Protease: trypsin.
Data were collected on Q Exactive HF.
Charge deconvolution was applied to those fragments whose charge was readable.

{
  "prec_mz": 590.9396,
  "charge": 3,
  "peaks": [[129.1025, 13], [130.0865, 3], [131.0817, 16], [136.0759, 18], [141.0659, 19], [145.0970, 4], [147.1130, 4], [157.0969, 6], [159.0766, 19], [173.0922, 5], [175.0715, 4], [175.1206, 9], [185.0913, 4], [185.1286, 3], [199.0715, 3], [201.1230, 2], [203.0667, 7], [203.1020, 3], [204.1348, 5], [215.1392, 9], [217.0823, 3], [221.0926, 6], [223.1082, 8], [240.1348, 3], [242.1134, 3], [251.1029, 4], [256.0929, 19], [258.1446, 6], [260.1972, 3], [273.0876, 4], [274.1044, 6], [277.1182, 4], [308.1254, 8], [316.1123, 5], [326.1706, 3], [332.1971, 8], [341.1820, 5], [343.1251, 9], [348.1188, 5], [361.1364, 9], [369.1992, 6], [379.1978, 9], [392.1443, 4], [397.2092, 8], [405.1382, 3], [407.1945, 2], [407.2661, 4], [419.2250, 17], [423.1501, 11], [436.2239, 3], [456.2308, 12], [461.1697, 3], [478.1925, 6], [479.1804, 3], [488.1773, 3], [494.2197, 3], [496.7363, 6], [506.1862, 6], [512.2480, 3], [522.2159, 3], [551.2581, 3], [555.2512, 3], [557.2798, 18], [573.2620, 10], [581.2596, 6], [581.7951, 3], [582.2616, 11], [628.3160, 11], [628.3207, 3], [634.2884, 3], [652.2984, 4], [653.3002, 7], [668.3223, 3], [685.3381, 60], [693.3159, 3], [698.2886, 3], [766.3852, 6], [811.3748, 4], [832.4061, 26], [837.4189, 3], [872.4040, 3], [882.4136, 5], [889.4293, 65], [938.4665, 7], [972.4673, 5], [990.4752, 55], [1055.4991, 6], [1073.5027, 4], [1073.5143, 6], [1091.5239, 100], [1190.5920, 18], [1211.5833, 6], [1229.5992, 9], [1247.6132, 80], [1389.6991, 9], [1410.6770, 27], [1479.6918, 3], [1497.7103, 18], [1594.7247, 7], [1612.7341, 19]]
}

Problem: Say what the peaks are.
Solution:
| m/z | ion |
|---|---|
| 175.1206 | y1 |
| 369.1992 | y2 |
| 456.2308 | y3 |
| 557.2798 | y4 |
| 628.3160 | y5 |
| 685.3381 | y6 |
| 832.4061 | y7 |
| 889.4293 | y8 |
| 990.4752 | y9 |
| 1091.5239 | y10 |
| 1190.5920 | y11 |
| 1247.6132 | y12 |
| 1410.6770 | y13 |
| 1497.7103 | y14 |
| 1612.7341 | y15 |
| 159.0766 | b2 |
| 274.1044 | b3 |
| 361.1364 | b4 |
| 872.4040 | y8-NH3 |
| 972.4673 | y9-H2O |
| 1073.5143 | y10-H2O |
| 1229.5992 | y12-H2O |
| 1479.6918 | y14-H2O |
| 1594.7247 | y15-H2O |
| 141.0659 | b2-H2O |
| 256.0929 | b3-H2O |
| 343.1251 | b4-H2O |
| 506.1862 | b5-H2O |
| 131.0817 | a2 |
| 129.1025 | int GV-CO |
| 145.0970 | int AT-CO |
| 157.0969 | int GV |
| 173.0922 | int AT |
| 175.0715 | int DS-CO |
| 185.0913 | int TT-H2O |
| 199.0715 | int TD-H2O |
| 201.1230 | int VT |
| 203.0667 | int DS |
| 203.1020 | int TT |
| 217.0823 | int TD |
| 221.0926 | int YG |
| 223.1082 | int SY-CO |
| 240.1348 | int GVT-H2O |
| 251.1029 | int SY |
| 258.1446 | int GVT |
| 308.1254 | int SYG |
| 407.1945 | int SYGV |
| 423.1501 | int DSYG |
| 136.0759 | immonium Y |

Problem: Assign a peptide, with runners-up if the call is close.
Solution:
1) GTDSYGVTTGFGATSH(cam)R (0.90)

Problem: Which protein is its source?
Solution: Phenylalanine ammonia-lyase 4 (PAL4, Q9SS45), residues 95 to 111; it is shared, with other genes numbering 6.

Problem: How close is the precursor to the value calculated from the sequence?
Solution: theoretical_mz=590.9396; error=0.0 ppm.